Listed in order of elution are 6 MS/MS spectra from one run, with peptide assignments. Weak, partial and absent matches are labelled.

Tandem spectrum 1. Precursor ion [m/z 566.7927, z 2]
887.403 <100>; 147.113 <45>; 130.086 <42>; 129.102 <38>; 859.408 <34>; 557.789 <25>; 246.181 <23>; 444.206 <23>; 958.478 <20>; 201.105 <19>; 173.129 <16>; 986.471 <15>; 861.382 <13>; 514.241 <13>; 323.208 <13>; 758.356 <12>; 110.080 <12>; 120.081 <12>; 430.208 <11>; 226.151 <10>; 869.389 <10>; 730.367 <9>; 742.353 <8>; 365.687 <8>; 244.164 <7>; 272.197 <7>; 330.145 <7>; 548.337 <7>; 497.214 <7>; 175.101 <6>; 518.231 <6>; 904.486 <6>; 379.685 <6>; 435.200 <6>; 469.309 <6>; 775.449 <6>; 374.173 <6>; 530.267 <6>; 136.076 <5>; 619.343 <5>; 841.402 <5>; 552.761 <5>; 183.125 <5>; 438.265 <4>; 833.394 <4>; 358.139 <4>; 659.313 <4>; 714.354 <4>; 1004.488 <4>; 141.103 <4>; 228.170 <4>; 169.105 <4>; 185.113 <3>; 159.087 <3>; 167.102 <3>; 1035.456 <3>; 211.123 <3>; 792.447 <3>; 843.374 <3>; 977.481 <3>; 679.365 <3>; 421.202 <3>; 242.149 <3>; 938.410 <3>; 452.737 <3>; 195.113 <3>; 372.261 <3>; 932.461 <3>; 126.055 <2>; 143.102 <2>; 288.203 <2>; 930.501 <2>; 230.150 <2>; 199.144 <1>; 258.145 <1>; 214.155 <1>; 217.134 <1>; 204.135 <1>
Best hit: [+42.0106]-WERPFEVK
Estimated confidence: 0.90
Precursor mass error: -0.4 ppm; Organism: Homo sapiens
Peaks accounted for:
147.113  y1 +K
246.181  y2 +V
619.343  y5 +PFE
775.449  y6 +R
904.486  y7 +E
358.139  b2 +[+42.0106]-WE
514.241  b3 +R
758.356  b5 +PF
379.685  b5 2+
887.403  b6 +E
444.206  b6 2+
986.471  b7 +V
129.102  y1-H2O
130.086  y1-NH3
228.170  y2-H2O
497.214  b3-NH3
869.389  b6-H2O
435.200  b6-H2O 2+
201.105  a1
330.145  a2
730.367  a5
859.408  a6
958.478  a7
557.789  parent-H2O 2+
374.173  internal-PFE
120.081  immonium F

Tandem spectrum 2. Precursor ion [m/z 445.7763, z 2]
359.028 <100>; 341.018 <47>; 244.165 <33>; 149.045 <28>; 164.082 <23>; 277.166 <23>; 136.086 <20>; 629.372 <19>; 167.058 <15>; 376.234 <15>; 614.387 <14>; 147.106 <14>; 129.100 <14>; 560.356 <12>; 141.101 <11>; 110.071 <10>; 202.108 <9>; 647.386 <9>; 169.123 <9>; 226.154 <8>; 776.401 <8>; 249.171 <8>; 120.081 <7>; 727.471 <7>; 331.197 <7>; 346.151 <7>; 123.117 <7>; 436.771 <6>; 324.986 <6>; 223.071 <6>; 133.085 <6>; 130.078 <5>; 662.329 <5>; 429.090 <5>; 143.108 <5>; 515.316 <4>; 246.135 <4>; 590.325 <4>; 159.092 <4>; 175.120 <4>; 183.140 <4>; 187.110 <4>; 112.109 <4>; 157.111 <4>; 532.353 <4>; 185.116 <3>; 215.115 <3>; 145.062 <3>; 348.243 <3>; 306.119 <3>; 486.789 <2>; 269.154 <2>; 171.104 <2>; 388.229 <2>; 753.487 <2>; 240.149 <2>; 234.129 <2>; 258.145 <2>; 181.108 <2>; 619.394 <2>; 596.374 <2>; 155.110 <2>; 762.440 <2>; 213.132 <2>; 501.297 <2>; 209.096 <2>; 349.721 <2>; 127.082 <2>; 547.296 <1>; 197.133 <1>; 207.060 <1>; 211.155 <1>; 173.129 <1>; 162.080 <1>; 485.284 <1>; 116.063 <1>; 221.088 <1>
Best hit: [+26.0157]-HLVALSPK
Estimated confidence: 0.85
Precursor mass error: -0.6 ppm; Organism: Homo sapiens
Peaks accounted for:
244.165  y2 +PK
331.197  y3 +S
515.316  y5 +AL
614.387  y6 +V
727.471  y7 +L
164.082  b1 +[+26.0157]-H
277.166  b2 +L
376.234  b3 +V
560.356  b5 +AL
647.386  b6 +S
129.100  y1-H2O
226.154  y2-H2O
596.374  y6-H2O
629.372  b6-H2O
136.086  a1
249.171  a2
348.243  a3
619.394  a6
436.771  parent-H2O 2+
110.071  immonium H

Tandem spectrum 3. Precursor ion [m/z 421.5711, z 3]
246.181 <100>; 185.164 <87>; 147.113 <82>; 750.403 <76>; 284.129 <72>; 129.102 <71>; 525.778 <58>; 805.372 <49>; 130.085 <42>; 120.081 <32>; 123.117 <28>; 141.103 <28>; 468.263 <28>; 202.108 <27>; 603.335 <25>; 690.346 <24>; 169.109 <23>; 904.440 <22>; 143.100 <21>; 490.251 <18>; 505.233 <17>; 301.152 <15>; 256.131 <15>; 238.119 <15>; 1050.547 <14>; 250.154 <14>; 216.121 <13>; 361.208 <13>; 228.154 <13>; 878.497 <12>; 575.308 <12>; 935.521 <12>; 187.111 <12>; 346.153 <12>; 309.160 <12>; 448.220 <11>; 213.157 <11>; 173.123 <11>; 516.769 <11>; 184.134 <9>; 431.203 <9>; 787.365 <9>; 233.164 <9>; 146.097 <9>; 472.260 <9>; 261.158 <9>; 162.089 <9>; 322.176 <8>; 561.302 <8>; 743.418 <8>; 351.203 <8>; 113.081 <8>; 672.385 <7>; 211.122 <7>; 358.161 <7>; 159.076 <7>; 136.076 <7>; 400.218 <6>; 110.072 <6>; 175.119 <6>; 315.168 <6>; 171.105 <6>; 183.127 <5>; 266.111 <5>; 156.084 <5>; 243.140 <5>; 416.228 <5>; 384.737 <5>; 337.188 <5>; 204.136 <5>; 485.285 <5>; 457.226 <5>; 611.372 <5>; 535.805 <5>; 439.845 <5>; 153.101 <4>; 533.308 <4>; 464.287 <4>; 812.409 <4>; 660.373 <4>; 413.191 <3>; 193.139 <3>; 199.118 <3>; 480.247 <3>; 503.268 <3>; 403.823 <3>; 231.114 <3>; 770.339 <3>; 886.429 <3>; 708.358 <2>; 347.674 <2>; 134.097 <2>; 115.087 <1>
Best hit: LVDK[+57.0215]FLEDVK
Estimated confidence: 0.75
Peaks accounted for:
147.113  y1 +K
246.181  y2 +V
361.208  y3 +D
490.251  y4 +E
603.335  y5 +L
750.403  y6 +F
935.521  y7 +K[+57.0215]
468.263  y7 2+
1050.547  y8 +D
525.778  y8 2+
575.308  y9 2+ +V
213.157  b2 +LV
660.373  b5 +DK[+57.0215]F
129.102  y1-H2O
130.085  y1-NH3
516.769  y8-H2O 2+
322.176  b5-NH3 2+
185.164  a2
233.164  internal-FL-CO
261.158  internal-FL
301.152  internal-DK[+57.0215]
358.161  internal-LED
400.218  internal-VDK[+57.0215]
448.220  internal-DK[+57.0215]F
457.226  internal-LEDV
505.233  internal-FLED
561.302  internal-DK[+57.0215]FL
120.081  immonium F

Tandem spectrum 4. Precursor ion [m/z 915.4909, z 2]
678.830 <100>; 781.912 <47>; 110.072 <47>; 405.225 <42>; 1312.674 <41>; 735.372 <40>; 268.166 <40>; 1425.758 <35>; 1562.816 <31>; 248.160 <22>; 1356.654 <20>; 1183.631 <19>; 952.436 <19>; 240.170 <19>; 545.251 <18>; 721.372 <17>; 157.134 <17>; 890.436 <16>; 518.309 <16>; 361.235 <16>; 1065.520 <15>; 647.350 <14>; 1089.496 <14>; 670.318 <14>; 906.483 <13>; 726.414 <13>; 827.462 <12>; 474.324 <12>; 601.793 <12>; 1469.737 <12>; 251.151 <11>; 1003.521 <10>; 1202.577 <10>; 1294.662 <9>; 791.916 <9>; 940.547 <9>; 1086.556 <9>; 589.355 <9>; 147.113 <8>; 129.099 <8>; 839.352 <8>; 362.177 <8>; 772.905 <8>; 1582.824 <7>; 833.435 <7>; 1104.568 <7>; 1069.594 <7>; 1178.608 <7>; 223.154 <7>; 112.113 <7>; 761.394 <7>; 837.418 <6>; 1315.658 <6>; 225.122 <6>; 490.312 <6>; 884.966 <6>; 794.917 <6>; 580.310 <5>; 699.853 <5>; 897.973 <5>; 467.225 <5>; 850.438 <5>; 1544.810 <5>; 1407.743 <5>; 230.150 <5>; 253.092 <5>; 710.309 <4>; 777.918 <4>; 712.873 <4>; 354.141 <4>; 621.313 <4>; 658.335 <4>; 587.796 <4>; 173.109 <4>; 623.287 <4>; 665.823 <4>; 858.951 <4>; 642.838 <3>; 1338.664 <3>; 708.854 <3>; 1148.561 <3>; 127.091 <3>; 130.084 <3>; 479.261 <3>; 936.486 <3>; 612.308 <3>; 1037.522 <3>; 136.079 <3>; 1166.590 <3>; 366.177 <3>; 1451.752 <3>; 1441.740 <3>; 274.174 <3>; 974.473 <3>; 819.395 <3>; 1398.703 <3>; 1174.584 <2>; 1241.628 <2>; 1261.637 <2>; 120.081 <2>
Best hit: [+26.0157]-LQHLENELTHDIITK
Estimated confidence: 0.55
Peaks accounted for:
147.113  y1 +K
248.160  y2 +T
474.324  y4 +II
589.355  y5 +D
726.414  y6 +H
827.462  y7 +T
940.547  y8 +L
1069.594  y9 +E
1183.631  y10 +N
1312.674  y11 +E
1425.758  y12 +L
1562.816  y13 +H
781.912  y13 2+
268.166  b2 +[+26.0157]-LQ
405.225  b3 +H
518.309  b4 +L
647.350  b5 +E
761.394  b6 +N
890.436  b7 +E
1003.521  b8 +L
1104.568  b9 +T
1241.628  b10 +H
621.313  b10 2+
1356.654  b11 +D
678.830  b11 2+
1469.737  b12 +I
735.372  b12 2+
1582.824  b13 +I
791.916  b13 2+
130.084  y1-NH3
230.150  y2-H2O
1294.662  y11-H2O
1407.743  y12-H2O
1544.810  y13-H2O
772.905  y13-H2O 2+
1086.556  b9-H2O
612.308  b10-H2O 2+
670.318  b11-NH3 2+
833.435  b14-H2O 2+
112.113  a1
240.170  a2
490.312  a4
1441.740  a12
906.483  parent-H2O 2+
223.154  internal-HL-CO
251.151  internal-HL
253.092  internal-HD
354.141  internal-THD
366.177  internal-HDI
467.225  internal-LTHD
479.261  internal-HDII
110.072  immonium H

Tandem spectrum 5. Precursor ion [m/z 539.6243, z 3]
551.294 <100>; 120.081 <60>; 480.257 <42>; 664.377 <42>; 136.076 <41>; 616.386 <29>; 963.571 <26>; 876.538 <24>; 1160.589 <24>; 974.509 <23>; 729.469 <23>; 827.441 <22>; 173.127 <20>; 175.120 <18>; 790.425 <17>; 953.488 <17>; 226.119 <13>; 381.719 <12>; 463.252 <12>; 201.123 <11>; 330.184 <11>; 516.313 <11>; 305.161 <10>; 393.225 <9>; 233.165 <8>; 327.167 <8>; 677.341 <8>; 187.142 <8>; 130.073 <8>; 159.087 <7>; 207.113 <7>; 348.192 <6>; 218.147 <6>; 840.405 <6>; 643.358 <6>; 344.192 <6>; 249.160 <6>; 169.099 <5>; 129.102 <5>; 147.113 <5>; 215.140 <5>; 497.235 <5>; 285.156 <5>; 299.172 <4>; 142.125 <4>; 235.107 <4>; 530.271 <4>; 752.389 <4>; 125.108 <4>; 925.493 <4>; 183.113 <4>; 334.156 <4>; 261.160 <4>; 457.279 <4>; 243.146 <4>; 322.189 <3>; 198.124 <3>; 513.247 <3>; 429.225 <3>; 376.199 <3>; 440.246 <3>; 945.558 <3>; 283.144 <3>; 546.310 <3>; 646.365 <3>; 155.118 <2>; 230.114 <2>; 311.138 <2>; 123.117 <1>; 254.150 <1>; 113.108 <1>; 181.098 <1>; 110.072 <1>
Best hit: ITGK[+57.0215]WFYIASAFR
Estimated confidence: 0.70
Peaks accounted for:
175.120  y1 +R
322.189  y2 +F
393.225  y3 +A
480.257  y4 +S
551.294  y5 +A
664.377  y6 +I
827.441  y7 +Y
974.509  y8 +F
1160.589  y9 +W
752.389  y12 2+ +TGK[+57.0215]
215.140  b2 +IT
457.279  b4 +GK[+57.0215]
643.358  b5 +W
790.425  b6 +F
953.488  b7 +Y
305.161  y2-NH3
376.199  y3-NH3
646.365  y6-H2O
254.150  b3-H2O
440.246  b4-NH3
187.142  a2
925.493  a7
230.114  internal-ASA
243.146  internal-GK[+57.0215]
283.144  internal-FY-CO
311.138  internal-FY
334.156  internal-WF
344.192  internal-TGK[+57.0215]
348.192  internal-YIA
429.225  internal-GK[+57.0215]W
530.271  internal-TGK[+57.0215]W
120.081  immonium F
136.076  immonium Y

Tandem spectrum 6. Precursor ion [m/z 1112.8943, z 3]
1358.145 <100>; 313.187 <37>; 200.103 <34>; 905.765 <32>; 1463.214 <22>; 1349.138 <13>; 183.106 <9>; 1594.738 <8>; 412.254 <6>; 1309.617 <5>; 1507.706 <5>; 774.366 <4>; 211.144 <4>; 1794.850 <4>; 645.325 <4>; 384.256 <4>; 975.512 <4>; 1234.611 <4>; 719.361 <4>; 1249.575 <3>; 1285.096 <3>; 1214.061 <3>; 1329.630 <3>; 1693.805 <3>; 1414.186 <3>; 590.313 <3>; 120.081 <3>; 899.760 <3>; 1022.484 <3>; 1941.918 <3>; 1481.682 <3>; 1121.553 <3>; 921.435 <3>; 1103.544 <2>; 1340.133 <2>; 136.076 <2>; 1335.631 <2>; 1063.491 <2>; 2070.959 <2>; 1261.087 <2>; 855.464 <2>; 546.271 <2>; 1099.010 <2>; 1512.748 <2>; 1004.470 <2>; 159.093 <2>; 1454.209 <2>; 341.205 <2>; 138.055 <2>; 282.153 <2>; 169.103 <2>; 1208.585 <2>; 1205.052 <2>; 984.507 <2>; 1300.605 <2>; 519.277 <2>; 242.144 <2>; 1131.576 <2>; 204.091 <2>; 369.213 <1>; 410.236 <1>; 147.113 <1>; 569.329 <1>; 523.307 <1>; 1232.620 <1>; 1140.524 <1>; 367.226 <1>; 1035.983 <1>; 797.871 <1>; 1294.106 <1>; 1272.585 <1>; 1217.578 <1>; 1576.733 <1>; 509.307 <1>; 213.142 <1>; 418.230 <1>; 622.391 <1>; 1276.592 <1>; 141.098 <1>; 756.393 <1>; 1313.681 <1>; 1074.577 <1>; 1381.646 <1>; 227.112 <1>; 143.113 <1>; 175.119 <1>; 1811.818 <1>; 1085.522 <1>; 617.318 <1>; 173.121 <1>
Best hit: AQLVPLPPSTYVEFTVSGTDC[+57.0215]VAK[+57.0215]EATEAAK
Estimated confidence: 0.70
Peaks accounted for:
147.113  y1 +K
418.230  y4 +EAA
519.277  y5 +T
590.313  y6 +A
719.361  y7 +E
975.512  y9 +AK[+57.0215]
1074.577  y10 +V
1234.611  y11 +C[+57.0215]
1507.706  y14 +GTD
1594.738  y15 +S
797.871  y15 2+
1693.805  y16 +V
1794.850  y17 +T
1941.918  y18 +F
2070.959  y19 +E
1035.983  y19 2+
1085.522  y20 2+ +V
1217.578  y22 2+ +TY
1261.087  y23 2+ +S
1309.617  y24 2+ +P
1358.145  y25 2+ +P
1463.214  y27 2+ +PL
1512.748  y28 2+ +V
200.103  b2 +AQ
313.187  b3 +L
412.254  b4 +V
509.307  b5 +P
622.391  b6 +L
1576.733  y15-H2O
1300.605  y24-H2O 2+
1349.138  y25-H2O 2+
1454.209  y27-H2O 2+
211.144  internal-PL
645.325  internal-PPSTYV
120.081  immonium F
136.076  immonium Y

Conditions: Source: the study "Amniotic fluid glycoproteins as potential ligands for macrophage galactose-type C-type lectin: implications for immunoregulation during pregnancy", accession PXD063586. The sample was obtained from Homo sapiens. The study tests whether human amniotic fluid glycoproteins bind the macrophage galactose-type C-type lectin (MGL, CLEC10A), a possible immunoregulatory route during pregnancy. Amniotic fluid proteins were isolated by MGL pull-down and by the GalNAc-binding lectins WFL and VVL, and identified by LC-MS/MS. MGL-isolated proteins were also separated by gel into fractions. Conditions of this sample: material: amniotic fluid. Digestion protease: trypsin. MS instrument: Orbitrap Exploris 480.